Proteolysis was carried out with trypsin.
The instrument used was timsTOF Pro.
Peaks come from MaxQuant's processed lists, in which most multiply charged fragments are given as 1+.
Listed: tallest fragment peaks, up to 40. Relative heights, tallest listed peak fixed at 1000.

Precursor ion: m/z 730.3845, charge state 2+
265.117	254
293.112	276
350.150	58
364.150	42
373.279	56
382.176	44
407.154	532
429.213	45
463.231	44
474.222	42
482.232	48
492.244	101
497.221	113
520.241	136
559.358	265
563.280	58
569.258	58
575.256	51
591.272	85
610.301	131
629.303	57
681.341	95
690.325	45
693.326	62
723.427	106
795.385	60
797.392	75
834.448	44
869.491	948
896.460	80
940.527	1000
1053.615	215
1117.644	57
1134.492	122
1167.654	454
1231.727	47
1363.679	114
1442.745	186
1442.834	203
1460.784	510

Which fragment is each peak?
265.117 is a2, 293.112 is b2, 350.150 is int. YW, 373.279 is y3, 382.176 is int. AFY, 407.154 is b3, 463.231 is int. YWI, 492.244 is a4, 520.241 is b4, 559.358 is y4, 563.280 is a5, 591.272 is b5, 610.301 is int. FYWI, 869.491 is y6, 940.527 is y7, 1053.615 is y8, 1167.654 is y9

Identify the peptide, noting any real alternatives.
YENLAFYWILK
Estimated confidence: 99%

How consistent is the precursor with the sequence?
Against the calculated m/z of 730.3846, the error is -0.2 ppm.

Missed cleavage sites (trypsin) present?
No missed sites.